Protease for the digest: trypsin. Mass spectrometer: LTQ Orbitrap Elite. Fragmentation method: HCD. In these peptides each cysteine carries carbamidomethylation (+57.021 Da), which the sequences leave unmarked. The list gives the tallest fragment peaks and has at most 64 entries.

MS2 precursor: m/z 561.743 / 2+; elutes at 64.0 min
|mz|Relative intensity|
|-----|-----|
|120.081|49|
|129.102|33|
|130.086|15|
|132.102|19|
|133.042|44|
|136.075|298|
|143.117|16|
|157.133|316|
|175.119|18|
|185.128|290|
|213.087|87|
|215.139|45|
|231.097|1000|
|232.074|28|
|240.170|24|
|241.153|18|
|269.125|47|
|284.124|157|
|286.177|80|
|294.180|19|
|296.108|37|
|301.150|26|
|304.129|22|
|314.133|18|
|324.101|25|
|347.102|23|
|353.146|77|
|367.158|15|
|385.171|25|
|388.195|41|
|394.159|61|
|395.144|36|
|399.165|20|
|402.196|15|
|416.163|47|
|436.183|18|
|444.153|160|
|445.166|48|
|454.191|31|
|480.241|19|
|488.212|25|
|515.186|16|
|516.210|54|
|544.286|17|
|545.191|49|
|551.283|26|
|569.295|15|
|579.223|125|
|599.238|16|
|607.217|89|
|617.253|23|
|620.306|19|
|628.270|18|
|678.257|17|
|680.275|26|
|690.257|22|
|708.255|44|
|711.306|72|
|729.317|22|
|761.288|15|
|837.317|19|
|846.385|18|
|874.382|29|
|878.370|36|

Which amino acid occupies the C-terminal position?
It is aspartate (D).

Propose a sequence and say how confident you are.
1) ALTPDACYPD	confident, 98%

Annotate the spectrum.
[(231.097, "y2"), (157.133, "a2"), (136.075, "imm. Y"), (185.128, "b2"), (444.153, "int(PDAC)"), (284.124, "int(PDA)"), (607.217, "y5-H2O"), (213.087, "y2-H2O"), (286.177, "b3"), (711.306, "b7-H2O"), (394.159, "y3"), (215.139, "int(LT)"), (133.042, "imm. C(cam)"), (296.108, "int(CY-CO)"), (874.382, "b8-H2O"), (232.074, "int(AC)"), (551.283, "b6-H2O"), (324.101, "int(CY)"), (385.171, "int(TPDA)"), (347.102, "int(DAC)"), (729.317, "b7"), (480.241, "b5-H2O"), (837.317, "y7"), (314.133, "int(TPD)"), (569.295, "b6")]